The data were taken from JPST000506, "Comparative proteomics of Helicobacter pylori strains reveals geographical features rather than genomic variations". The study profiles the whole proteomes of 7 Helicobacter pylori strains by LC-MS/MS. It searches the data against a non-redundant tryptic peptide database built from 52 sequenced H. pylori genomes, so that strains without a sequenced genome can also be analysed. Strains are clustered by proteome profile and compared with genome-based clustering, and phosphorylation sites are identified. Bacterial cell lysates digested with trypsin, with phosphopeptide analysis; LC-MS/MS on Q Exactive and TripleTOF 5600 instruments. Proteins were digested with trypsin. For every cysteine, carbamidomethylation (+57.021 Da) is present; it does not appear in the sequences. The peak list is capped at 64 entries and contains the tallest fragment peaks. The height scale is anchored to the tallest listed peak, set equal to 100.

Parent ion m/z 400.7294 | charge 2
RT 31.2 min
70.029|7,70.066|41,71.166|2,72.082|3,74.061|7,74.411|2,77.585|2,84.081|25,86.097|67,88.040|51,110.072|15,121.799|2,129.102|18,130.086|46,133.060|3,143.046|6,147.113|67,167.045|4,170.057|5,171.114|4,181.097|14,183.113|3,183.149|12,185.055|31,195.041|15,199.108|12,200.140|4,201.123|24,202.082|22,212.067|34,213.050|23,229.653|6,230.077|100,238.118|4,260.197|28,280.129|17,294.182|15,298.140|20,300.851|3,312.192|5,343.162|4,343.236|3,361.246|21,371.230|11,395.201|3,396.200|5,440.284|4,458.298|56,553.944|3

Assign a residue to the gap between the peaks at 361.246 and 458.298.
Gap: 97.052 | Match: proline (P) | Residue mass: 97.053

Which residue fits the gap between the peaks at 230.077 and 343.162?
With a residue mass of 113.084, leucine or isoleucine (L/I) matches the gap of 113.085.

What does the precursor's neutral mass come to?
It comes to 799.444 Da, via (m/z − 1.00728) × 2.

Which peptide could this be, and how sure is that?
DNLPTIK
Confidence: 98%

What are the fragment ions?
70.066 = immonium P; 74.061 = immonium T; 84.081 = immonium K-NH3; 86.097 = immonium L/I; 88.040 = a1; 129.102 = y1-H2O; 130.086 = y1-NH3; 147.113 = y1; 171.114 = internal PT-CO; 181.097 = internal PT-H2O; 199.108 = internal PT; 202.082 = a2; 212.067 = b2-H2O; 213.050 = b2-NH3; 229.653 = y4 2+; 230.077 = b2; 260.197 = y2; 294.182 = internal LPT-H2O; 312.192 = internal LPT; 343.162 = b3; 343.236 = y3-H2O; 361.246 = y3; 440.284 = y4-H2O; 458.298 = y4

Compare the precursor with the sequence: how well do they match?
The calculated m/z is 400.7293, so the error is +0.3 ppm.

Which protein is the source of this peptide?
HtrA (htrA, A0A5P6A7K8, Helicobacter pylori), residues 157 to 163 (shared; other genes: 26).